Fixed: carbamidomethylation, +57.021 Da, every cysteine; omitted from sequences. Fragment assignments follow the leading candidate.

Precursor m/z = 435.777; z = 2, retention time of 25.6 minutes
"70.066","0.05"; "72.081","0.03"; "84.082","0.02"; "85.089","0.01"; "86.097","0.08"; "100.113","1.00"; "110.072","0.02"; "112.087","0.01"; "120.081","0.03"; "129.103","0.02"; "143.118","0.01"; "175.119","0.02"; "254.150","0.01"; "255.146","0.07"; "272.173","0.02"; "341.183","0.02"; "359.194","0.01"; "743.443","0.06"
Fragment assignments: 341.18 b3; 129.10 y1-18; 70.07 Imm-P; 84.08 Imm-K-17; 86.10 Imm-L/I
Best match: KPDIKAAK
Confidence: 0.40
Also possible: ALSRGLPR with an M+1 precursor (0.20); something else (0.40)
Different peptides fit this precursor.

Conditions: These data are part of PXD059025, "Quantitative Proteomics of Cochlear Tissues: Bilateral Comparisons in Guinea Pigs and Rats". The study covers Rattus norvegicus and Cavia porcellus. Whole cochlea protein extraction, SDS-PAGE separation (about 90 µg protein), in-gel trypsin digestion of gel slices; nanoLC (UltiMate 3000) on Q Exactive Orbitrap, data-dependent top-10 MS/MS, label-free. Experimental condition: run type: fraction series; material: cochlea (whole tissue); health: healthy; extract: SDS-PAGE in-gel trypsin digest; fraction: gel slice 4. The digestion used trypsin. The peptide ions were fragmented by HCD; the mass spectrometer was Q Exactive.